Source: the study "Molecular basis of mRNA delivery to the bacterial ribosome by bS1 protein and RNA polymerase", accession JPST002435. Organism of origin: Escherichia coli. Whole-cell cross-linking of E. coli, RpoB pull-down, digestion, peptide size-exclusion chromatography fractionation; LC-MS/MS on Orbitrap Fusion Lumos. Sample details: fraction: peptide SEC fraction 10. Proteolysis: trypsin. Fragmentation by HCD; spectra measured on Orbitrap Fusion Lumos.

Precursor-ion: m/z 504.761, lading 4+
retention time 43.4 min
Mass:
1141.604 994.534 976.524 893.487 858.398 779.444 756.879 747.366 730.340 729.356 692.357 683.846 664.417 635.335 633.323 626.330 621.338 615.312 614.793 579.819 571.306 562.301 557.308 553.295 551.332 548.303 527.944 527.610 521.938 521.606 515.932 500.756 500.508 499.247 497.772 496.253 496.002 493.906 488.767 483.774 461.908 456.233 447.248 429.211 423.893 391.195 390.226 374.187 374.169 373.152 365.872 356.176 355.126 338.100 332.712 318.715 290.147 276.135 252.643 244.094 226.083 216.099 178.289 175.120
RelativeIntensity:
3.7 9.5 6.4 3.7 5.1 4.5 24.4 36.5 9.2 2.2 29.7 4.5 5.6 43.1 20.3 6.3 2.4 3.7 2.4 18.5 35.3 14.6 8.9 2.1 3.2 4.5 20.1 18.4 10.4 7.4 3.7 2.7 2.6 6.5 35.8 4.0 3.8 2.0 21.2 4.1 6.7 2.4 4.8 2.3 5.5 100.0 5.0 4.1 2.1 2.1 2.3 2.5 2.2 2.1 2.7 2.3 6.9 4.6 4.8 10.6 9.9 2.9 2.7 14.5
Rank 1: IKHTAIDGGTFQNEITDR
Reliability: high
Alternatives: none
Chemical formula: C86H138N26O30; Calculated monoisotopic mass: 2015.0072 Da; Bonds covered: 12 of 17; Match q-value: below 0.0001; Protein match: Alkyl hydroperoxide reductase subunit F (ahpF, P35340); Location: 149-166; Organism: Escherichia coli; Order not fixed by the main ion series: I1-A5
Labelled peaks:
mz,ion
175.12,y1
216.10,internal-GGT
226.08,internal-NE-18
244.09,internal-NE
252.64,y4^2
276.14,internal-FQ
290.15,y2
332.71,b6^2
374.17,y3-17
374.19,y6^2
390.23,b7^2
391.20,y3
423.89,b12^3
429.21,y7-18^2
447.25,b9^2
461.91,b13^3
488.77,b10-18^2
497.77,b10^2
500.51,precursor-17^4
500.76,precursor-17^4 iso1
551.33,b5
562.30,b11-18^2
571.31,b11^2
615.31,y5-18
626.33,b12-18^2
633.32,y5
635.34,b12^2
664.42,b6
683.85,b13-17^2
692.36,b13^2
729.36,y6-18
730.34,y6-17
747.37,y6
756.88,b14^2
779.44,b7
858.40,y7-17
893.49,b9
976.52,b10-18
994.53,b10
1141.60,b11